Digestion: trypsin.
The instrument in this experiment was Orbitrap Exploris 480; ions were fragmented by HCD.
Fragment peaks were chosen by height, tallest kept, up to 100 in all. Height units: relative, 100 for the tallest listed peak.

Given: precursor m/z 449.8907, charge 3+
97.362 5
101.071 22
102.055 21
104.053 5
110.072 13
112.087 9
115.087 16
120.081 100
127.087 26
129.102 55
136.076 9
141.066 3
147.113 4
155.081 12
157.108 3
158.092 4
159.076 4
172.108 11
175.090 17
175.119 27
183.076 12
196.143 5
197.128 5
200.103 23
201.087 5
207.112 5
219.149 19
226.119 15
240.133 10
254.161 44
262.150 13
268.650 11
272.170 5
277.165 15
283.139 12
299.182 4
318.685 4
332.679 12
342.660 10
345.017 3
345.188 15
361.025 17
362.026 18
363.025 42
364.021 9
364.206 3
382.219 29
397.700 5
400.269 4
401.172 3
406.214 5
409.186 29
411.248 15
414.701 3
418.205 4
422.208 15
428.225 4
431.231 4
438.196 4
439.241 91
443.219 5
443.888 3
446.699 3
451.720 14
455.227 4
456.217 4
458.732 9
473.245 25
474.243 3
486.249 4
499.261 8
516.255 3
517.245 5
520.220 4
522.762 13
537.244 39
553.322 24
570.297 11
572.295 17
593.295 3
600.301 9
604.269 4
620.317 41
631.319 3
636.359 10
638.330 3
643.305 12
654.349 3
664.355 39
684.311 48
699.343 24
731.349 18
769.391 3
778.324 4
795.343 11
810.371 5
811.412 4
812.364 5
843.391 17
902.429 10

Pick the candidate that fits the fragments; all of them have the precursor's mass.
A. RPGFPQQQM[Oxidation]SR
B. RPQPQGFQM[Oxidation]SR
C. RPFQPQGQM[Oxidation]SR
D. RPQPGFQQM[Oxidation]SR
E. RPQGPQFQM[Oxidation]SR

Answer: E

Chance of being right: 0.99
Peak labels:
120.08,immonium F
439.24,b4
684.31,y5
254.16,b2
620.32,y5-64
664.36,b6
537.24,y4
409.19,y3
382.22,b3
175.12,y1
127.09,int(GP-28)
473.25,y4-64
101.07,immonium Q
411.25,a4
226.12,int(PQ)
345.19,y3-64
262.15,y2
283.14,int(PQG)
155.08,int(GP)
332.68,b6^2+
795.34,y6-17
268.65,b5^2+
342.66,y5^2+
636.36,a6
112.09,immonium R-17
104.05,immonium M
397.70,b7-17^2+
406.21,b7^2+
812.36,y6
520.22,y4-17
811.41,b7
158.09,y1-17
364.21,b3-18
443.89,precursor-18^3+
446.70,y7-17^2+
157.11,y1-18